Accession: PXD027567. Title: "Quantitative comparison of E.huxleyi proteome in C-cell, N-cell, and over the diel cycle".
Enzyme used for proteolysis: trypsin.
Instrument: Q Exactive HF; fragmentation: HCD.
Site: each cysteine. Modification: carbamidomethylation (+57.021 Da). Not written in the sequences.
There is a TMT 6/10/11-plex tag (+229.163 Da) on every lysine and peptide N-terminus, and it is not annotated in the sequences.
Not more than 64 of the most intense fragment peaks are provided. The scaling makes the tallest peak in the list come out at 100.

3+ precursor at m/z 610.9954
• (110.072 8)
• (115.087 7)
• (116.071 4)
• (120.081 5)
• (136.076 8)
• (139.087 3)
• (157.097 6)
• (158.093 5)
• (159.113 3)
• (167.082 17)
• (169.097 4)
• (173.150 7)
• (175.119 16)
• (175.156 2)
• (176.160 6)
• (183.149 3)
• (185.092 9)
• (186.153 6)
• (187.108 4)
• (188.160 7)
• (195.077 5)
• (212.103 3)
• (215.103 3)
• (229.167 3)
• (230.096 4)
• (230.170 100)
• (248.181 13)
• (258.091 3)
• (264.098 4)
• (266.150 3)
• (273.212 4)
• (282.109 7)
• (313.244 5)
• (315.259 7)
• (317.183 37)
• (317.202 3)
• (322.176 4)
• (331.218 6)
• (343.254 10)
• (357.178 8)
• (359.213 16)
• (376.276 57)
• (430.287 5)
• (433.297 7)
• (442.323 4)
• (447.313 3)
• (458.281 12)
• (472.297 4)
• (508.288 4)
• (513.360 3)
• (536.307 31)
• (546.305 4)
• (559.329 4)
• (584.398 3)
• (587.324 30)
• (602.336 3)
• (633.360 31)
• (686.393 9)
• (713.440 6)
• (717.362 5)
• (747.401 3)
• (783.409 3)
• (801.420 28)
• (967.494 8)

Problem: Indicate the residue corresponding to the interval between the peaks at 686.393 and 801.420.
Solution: Gap 115.027: aspartate (D), residue mass 115.027.

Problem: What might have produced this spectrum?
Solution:
  EVEVDPSVNPCK (99%)

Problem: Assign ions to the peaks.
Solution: 376.28 y1, 536.31 y2, 633.36 y3, 317.18 y3++, 747.40 y4, 359.21 b1, 458.28 b2, 587.32 b3, 686.39 b4, 801.42 b5, 783.41 b5-H2O, 967.49 b7-H2O, 331.22 a1, 430.29 a2, 559.33 a3, 157.10 int. PS-CO, 159.11 int. SV-CO, 167.08 int. PS-H2O, 169.10 int. SV-H2O, 185.09 int. PS, 187.11 int. SV, 212.10 int. NP, 215.10 int. VD, 230.10 int. PC-CO, 258.09 int. PC, 230.17 intact tag

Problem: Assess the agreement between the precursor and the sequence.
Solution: That is an error of +2.4 ppm, since the calculated m/z is 610.9939.